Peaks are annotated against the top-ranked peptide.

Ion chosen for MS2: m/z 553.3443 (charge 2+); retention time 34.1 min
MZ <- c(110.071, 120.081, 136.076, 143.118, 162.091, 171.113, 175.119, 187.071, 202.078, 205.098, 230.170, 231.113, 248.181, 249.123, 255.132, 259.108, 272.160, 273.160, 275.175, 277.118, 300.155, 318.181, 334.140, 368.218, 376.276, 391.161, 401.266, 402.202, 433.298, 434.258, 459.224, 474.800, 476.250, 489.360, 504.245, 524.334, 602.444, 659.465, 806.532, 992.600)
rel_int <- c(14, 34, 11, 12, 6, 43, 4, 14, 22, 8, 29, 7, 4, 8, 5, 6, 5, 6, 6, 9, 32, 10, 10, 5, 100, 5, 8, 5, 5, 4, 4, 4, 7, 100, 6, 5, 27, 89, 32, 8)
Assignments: [(376.276, "y1 +K[+229.1629]"), (489.360, "y2 +I"), (602.444, "y3 +L"), (659.465, "y4 +G"), (806.532, "y5 +F"), (992.600, "y7 +GE"), (171.113, "b2 +LG"), (300.155, "b3 +E"), (504.245, "b5 +FG"), (143.118, "a2"), (272.160, "a3"), (476.250, "a5"), (187.071, "internal GE"), (205.098, "internal FG"), (249.123, "internal EF-CO"), (259.108, "internal EF-H2O"), (277.118, "internal EF"), (318.181, "internal FGL"), (334.140, "internal GEF"), (391.161, "internal GEFG"), (120.081, "Imm-F"), (230.170, "whole tag")]
Assignment: LGEFGLIK[+229.1629]
P(correct): 0.99
Close rivals: none found
Modified residues: a TMT 6/10/11-plex tag on K8; Molecular formula: C50[13C]4H89N10[15N]O13; Theoretical neutral mass: 1104.6746 Da; Neutral mass: 1104.674 Da; Residues whose order the peaks leave open: none

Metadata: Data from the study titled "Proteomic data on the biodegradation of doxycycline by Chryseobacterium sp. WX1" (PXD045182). Derived from Chryseobacterium sp. P567. Sample conditions: strain: WX1; material: cells; time: 24 h; medium: doxycycline degradation medium. Protease for the digest: trypsin. These are HCD spectra acquired on Orbitrap Exploris 480.